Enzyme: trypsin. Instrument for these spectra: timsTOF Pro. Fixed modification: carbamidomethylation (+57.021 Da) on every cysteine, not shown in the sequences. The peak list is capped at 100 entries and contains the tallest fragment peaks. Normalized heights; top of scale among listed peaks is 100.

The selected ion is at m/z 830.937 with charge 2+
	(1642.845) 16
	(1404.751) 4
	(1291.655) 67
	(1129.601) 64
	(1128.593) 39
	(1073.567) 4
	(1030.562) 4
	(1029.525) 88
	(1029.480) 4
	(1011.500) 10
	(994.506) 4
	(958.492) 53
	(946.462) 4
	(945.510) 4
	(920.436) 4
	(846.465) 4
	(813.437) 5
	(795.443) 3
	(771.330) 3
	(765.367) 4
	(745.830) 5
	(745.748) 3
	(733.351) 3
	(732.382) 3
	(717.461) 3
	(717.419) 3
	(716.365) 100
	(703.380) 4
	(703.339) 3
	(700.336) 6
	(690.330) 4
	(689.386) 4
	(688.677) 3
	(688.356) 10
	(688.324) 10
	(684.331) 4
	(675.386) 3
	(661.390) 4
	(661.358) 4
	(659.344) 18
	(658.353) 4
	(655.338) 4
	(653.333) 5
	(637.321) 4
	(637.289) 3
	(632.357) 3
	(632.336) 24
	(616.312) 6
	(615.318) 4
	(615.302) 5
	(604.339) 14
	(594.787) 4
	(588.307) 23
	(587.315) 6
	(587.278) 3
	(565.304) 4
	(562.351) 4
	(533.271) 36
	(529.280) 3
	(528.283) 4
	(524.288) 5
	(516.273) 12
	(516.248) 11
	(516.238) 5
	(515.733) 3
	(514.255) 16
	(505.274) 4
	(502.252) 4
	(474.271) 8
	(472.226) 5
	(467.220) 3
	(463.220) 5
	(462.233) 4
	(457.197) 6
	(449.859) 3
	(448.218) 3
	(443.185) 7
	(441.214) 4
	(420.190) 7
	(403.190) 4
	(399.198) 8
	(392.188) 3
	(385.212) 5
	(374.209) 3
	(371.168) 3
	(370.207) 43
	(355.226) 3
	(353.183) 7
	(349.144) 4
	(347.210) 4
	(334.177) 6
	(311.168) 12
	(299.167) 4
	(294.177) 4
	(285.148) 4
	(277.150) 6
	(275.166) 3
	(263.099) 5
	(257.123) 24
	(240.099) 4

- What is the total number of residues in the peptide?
  Number of residues: 16.

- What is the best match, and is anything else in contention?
  NAALYVAEIGANQAQK [99%]

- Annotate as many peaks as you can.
  y4 at 474.27; y5 at 588.31; y6 at 659.34; y7 at 716.37; y9 at 958.49; y10 at 1029.53; y11 at 1128.59; y12 at 1291.66; y13 at 1404.75; b3 at 257.12; b4 at 370.21; b5 at 533.27; b6 at 632.34; b7 at 703.38; b9 at 945.51; b11 at 1073.57; y12-H2O(2+) at 637.32; b3-NH3 at 240.10; b4-NH3 at 353.18; b5-NH3 at 516.25; b6-NH3 at 615.32; a5 at 505.27; a6 at 604.34; internal YVA at 334.18; internal GANQ at 371.17; internal YVAE at 463.22

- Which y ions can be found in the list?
  y4, y5, y6, y7, y9, y10, y11, y12 and y13.

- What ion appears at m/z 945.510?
  That's b9 at m/z 945.510, in other words the first 9 residues (NAALYVAEI), charge 1+.

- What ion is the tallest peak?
  The peak at m/z 716.365 is assigned to y7, which represents the last 7 residues (GANQAQK), charge 1+.